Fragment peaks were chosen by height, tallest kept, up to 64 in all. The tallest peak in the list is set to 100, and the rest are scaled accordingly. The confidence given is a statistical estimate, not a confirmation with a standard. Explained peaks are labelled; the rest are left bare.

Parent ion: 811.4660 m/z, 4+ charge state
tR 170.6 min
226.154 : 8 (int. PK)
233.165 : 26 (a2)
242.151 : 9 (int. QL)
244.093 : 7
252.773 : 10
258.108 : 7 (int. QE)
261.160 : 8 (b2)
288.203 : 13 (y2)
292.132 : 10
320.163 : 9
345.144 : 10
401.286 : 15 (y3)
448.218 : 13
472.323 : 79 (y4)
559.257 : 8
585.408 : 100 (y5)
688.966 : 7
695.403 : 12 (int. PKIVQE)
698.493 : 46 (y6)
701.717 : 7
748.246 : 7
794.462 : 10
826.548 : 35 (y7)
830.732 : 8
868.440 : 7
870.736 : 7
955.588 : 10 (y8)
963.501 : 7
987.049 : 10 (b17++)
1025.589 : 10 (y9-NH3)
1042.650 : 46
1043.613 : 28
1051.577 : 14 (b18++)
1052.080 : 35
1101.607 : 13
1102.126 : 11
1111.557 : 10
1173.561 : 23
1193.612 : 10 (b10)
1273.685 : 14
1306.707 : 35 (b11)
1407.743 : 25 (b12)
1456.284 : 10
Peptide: LFGQELKFTEITPKIVQEVSEQLIALLR, 0.90
Modified residues: none; Formula: C150H248N36O43; Mass error: +0.7 ppm; Share of listed intensity explained: 60%; Bond coverage: 13 of 27; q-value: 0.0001; Organism: Nematostella vectensis; Measured neutral mass: 3241.835 Da; Order taken from the database: L1-F2, G3-E10, P13-Q17, V19-S20, L27-R28

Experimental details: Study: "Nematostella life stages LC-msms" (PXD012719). The biological source of the sample is Nematostella vectensis. The proteins underwent trypsin digestion. Acquisition details: instrument Q Exactive, fragmentation HCD.